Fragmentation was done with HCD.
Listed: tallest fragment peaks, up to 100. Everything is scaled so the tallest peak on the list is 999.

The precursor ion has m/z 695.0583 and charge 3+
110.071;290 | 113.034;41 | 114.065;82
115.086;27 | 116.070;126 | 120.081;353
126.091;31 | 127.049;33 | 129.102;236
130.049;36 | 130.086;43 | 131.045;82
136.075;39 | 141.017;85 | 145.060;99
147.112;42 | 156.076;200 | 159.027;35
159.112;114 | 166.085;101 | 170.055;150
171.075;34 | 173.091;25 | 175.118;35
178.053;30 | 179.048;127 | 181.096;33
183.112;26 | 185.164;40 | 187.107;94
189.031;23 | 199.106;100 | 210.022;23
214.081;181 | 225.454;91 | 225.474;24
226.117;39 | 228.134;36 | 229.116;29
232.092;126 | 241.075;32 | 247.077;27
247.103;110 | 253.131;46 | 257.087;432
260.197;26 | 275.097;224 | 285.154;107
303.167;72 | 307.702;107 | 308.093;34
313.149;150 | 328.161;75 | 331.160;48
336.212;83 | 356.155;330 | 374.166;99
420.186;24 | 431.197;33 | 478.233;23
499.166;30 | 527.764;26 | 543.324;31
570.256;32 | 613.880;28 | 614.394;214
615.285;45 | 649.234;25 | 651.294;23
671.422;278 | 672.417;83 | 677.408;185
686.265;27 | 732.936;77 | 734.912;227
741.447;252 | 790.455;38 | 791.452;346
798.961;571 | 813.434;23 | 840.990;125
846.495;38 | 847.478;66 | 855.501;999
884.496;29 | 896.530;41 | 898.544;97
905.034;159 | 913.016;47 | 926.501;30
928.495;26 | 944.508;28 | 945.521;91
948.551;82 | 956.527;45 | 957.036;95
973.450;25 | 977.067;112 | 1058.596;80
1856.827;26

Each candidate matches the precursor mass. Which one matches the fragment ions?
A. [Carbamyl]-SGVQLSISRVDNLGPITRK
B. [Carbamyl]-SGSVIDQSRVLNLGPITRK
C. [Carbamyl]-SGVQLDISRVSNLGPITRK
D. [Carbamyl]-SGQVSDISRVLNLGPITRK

Final answer: B, [Carbamyl]-SGSVIDQSRVLNLGPITRK. b and y ions that find a matching peak: 9 for A, 15 for B, 9 for C and 10 for D.

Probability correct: 0.99
Fragment matches:
855.501	y15++
798.961	y14++
257.087	b3-H2O
356.155	b4-H2O
671.422	y6
741.447	y13++
129.102	y1-H2O
275.097	b3
614.394	y5
905.034	y16++
170.055	b2-H2O
159.112	internal SV-CO
977.067	y18++
247.103	a3
307.702	y5++
285.154	internal NLG
145.060	internal GS
374.166	b4
898.544	y8
187.107	internal SV
336.212	y6++
948.551	y17++
131.045	b1
732.936	y13-NH3++
130.086	y1-NH3
147.112	y1
896.530	y16-NH3++
846.495	y15-H2O++
228.134	internal LN
127.049	internal GS-H2O
229.116	internal ID
527.764	b10-H2O++
478.233	b9-H2O++